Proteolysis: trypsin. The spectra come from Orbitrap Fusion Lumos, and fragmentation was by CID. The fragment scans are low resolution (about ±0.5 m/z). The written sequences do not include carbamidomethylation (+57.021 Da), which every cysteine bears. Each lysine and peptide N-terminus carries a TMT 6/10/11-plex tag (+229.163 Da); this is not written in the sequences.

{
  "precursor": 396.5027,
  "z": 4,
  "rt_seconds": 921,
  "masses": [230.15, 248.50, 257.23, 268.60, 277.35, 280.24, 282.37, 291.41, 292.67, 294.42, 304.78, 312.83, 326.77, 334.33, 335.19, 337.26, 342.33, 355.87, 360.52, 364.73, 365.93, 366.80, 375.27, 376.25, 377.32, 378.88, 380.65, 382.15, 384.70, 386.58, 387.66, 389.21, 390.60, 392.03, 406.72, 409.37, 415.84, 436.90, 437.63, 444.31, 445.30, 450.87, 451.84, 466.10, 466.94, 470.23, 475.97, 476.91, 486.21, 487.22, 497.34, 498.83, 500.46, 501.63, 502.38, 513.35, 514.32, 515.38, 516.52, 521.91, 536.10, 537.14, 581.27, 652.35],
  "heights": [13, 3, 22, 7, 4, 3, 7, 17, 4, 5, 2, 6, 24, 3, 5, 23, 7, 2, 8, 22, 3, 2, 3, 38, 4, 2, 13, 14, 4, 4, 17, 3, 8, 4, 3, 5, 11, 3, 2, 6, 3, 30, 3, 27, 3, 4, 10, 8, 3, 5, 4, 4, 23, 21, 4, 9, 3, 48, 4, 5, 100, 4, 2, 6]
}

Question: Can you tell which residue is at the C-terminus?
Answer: K (lysine).

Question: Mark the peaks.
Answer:
376.25,y1
513.35,y2
257.23,y2²⁺
500.46,b5²⁺
536.10,b6²⁺
377.32,y1 isotope
514.32,y2 isotope

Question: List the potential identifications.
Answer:
#1 KPSEVAHK (prob. 99%)

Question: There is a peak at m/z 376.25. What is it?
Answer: At m/z 376.25 the ion is y1, which denotes the last residue (K), charge 1+.

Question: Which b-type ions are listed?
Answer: b5 and b6.